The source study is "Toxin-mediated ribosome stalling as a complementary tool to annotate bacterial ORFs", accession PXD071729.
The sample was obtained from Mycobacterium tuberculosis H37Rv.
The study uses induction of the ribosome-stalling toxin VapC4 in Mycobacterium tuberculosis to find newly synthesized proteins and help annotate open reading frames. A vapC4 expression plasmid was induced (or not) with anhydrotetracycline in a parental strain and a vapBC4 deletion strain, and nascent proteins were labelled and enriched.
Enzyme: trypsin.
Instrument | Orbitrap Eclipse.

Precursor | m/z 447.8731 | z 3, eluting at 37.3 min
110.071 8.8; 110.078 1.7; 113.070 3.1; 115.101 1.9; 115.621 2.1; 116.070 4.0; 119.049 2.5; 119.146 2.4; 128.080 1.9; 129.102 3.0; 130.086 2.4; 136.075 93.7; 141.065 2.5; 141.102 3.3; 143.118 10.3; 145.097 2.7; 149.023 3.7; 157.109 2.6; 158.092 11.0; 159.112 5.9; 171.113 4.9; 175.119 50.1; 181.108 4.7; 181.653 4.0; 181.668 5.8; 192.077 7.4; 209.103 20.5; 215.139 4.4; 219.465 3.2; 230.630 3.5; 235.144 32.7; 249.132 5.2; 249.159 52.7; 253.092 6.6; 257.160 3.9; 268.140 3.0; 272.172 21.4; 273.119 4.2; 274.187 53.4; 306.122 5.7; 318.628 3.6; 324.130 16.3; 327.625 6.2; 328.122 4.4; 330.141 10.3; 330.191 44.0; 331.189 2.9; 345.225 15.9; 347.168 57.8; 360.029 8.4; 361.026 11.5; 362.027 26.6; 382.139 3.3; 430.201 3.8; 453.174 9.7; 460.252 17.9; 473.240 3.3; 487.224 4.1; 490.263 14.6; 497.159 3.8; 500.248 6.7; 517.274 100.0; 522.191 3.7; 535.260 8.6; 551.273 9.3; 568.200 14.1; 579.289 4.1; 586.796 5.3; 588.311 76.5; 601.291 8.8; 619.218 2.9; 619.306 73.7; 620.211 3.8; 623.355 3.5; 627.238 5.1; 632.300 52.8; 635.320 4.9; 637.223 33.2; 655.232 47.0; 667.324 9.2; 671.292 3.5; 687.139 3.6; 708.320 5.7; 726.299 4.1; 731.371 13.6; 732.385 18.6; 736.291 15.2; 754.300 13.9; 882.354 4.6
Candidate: AHDEDSVAGIGDR (99%)
Molecular formula: C53H84N18O23 | Cleavages seen: 10 of 12 | Organism: Mycobacterium tuberculosis | Residues whose order the peaks leave open: A1-H2, G11-D12
Identified fragments: 110.071 H immonium, 143.118 internal VA-CO, 157.109 y1-H2O, 158.092 y1-NH3, 171.113 internal VA, 175.119 y1, 181.108 a2, 209.103 b2, 230.630 y4²⁺, 253.092 internal HD, 273.119 y2-NH3, 306.122 b3-H2O, 324.130 b3, 328.122 b6²⁺, 330.141 y3-NH3, 347.168 y3, 382.139 internal HDE, 453.174 b4, 460.252 y4, 497.159 internal HDED, 500.248 y5-NH3, 517.274 y5, 568.200 b5, 588.311 y6, 627.238 a6, 637.223 b6-H2O, 655.232 b6, 736.291 b7-H2O, 754.300 b7, 882.354 b9